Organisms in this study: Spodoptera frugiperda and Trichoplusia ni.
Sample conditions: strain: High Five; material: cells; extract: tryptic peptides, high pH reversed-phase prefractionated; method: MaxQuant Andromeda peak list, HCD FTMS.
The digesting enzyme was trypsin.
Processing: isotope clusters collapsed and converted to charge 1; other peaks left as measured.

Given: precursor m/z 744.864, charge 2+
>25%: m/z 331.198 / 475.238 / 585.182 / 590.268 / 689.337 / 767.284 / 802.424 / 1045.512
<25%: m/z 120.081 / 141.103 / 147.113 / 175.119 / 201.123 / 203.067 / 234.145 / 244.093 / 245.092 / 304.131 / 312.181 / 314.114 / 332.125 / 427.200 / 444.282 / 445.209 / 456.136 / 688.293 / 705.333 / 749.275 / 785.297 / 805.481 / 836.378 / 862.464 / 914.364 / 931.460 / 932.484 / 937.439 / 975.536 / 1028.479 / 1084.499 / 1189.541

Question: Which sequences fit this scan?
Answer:
* (pyro)-QNDDEVTFLIPSK: 99%

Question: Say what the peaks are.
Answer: {"y3": 331.198, "b5": 585.182, "b7-H2O": 767.284, "b4": 456.136, "y7": 805.481, "y4": 444.282, "y2": 234.145, "imm. F": 120.081, "b7": 785.297, "internal VT": 201.123, "y1": 147.113}

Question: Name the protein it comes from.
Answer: Heterogeneous nuclear ribonucleoprotein K isoform X1 (LOC113503775, A0A7E5WLP0, Trichoplusia ni), residues 18 to 30.

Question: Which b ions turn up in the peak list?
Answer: b4, b5 and b7.

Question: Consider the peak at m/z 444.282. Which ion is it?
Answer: For m/z 444.282, the assignment is y4: the last 4 residues (IPSK), charge 1+.